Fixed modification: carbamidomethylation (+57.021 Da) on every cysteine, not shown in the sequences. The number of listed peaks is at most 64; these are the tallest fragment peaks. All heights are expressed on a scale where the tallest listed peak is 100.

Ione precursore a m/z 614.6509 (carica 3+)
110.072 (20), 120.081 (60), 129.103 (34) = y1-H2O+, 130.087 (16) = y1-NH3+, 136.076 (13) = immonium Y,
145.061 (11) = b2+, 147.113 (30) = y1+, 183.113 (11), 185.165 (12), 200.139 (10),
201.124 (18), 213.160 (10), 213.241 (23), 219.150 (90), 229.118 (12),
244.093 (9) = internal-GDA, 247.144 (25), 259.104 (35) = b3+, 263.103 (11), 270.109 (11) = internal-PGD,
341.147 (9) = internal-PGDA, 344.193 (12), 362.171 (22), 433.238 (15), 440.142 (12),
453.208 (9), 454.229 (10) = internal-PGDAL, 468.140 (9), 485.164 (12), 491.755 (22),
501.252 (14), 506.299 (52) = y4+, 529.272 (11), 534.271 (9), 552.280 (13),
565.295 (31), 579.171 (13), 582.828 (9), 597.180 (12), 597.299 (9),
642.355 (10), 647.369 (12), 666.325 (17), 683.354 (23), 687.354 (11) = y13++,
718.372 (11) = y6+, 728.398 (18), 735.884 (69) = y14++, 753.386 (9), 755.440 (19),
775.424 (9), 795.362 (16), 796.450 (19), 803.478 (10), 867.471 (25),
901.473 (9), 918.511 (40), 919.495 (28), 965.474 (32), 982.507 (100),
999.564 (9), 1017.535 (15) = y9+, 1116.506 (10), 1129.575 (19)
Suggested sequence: GSNLPGDALGNKPDPYVK (90%)
PTMs: none | Chemical formula: C81H128N22O27 | Matched intensity: 26% | Organism: Danio rerio | Order not fixed by the main ion series: G1-S2, G6-L9, G10-K12, P13-D14, P15-V17
Probably mixed in: VFDAIM(ox)NFKK (2+), giving 247.144 is b2+, 362.171 is b3+, 683.354 is y5+, 867.471 is y7+, 982.507 is y8+, 1129.575 is y9+

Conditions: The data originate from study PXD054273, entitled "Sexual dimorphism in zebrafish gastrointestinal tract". The sample is from Danio rerio. Conditions of this sample: material: gastrointestinal tract. The protease here was trypsin. Measured on Q Exactive HF (HCD).